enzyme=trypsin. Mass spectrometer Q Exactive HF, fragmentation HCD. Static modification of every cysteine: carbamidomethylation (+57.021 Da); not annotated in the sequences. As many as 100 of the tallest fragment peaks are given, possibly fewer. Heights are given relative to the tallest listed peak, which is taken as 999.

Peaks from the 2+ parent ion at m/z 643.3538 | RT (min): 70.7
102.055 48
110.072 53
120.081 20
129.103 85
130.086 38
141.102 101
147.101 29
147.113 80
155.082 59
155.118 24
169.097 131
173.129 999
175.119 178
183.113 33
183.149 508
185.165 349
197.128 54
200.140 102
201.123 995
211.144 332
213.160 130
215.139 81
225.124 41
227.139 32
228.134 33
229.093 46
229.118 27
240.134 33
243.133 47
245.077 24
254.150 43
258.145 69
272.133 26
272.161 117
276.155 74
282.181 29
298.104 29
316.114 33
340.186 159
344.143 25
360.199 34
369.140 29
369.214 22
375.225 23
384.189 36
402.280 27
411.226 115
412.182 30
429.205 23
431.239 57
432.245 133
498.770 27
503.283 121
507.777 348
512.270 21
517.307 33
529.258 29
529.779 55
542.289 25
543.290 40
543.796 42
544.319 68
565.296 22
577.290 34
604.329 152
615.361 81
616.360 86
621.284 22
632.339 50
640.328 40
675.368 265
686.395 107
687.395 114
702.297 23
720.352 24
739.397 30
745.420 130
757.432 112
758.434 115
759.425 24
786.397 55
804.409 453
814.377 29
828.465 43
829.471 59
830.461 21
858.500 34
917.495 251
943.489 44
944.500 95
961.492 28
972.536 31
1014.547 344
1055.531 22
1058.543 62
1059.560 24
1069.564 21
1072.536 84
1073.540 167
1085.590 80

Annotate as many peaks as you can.
y1+ (147.113), y2+ (276.155), y3+ (375.225), y4+ (432.245), y5+ (503.283), y6+ (604.329), y7+ (675.368), y8+ (804.409), y9+ (917.495), y10+ (1014.547), y10++ (507.777), y11+ (1085.590), y11++ (543.290), b2+ (201.123), b3+ (272.161), b4+ (369.214), y1-H2O+ (129.103), y1-NH3+ (130.086), y2-H2O+ (258.145), y8-H2O+ (786.397), y10-H2O++ (498.770), b2-H2O+ (183.113), b3-H2O+ (254.150), a2+ (173.129), AP-CO internal (141.102), AP internal (169.097), PL-CO internal (183.149), PL internal (211.144), LE-CO internal (215.139), LE-H2O internal (225.124), AGV internal (228.134), VE internal (229.118), LE internal (243.133), LAP internal (282.181), PLE internal (340.186), APLE internal (411.226), PLEAT internal (512.270), imm. E (102.055), y11++ isotope (543.796)

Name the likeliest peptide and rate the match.
  SLAPLEATAGVEK - very strong, 99%
Probably mixed in: LVEDAAAALAANR (2+), giving y1+ (175.119), b2+ (213.160), y3+ (360.199), y4+ (431.239), y5+ (544.319), y6+ (615.361), y7+ (686.395), y8+ (757.432), y9+ (828.465), y11+ (1072.536)